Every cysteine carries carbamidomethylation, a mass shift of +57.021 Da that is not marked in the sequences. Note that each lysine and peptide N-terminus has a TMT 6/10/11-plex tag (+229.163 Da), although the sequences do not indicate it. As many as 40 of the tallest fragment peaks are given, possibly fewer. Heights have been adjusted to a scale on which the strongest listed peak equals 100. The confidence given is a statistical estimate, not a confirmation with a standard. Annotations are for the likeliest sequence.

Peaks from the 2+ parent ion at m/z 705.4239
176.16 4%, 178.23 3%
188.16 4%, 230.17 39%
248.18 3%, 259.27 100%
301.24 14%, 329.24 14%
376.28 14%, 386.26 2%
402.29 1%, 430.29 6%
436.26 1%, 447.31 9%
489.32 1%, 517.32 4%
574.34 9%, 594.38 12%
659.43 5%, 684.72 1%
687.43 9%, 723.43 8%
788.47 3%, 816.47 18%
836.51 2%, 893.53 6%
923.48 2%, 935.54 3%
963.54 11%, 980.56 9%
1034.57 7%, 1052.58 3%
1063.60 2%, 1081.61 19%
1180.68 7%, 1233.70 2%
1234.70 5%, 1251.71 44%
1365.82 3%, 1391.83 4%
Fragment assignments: 376.28: y1, 447.31: y2, 594.38: y3, 723.43: y4, 836.51: y5, 893.53: y6, 980.56: y7, 1081.61: y8, 329.24: b1, 430.29: b2, 517.32: b3, 574.34: b4, 687.43: b5, 816.47: b6, 963.54: b7, 1034.57: b8, 1063.60: y8-H2O, 301.24: a1, 402.29: a2, 489.32: a3, 659.43: a5, 788.47: a6, 935.54: a7, 230.17: tag ion
ID: VTSGLEFAK, 99%
Elemental formula: C59[13C]8H110N12[15N]2O18
Calculated mass: 1408.8332 Da
Error: +0.1 ppm
Bond coverage: 8 of 8
Protein match: Peptidyl-prolyl cis-trans isomerase B (ppiB, P35137)
Position in protein: 120-128
Observed mass: 1408.833 Da
Order not shown by the fragments: none

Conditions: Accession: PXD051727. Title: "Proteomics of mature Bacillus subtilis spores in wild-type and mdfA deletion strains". Species: Bacillus subtilis PY79. Enzyme: trypsin. The instrument used was Orbitrap Fusion.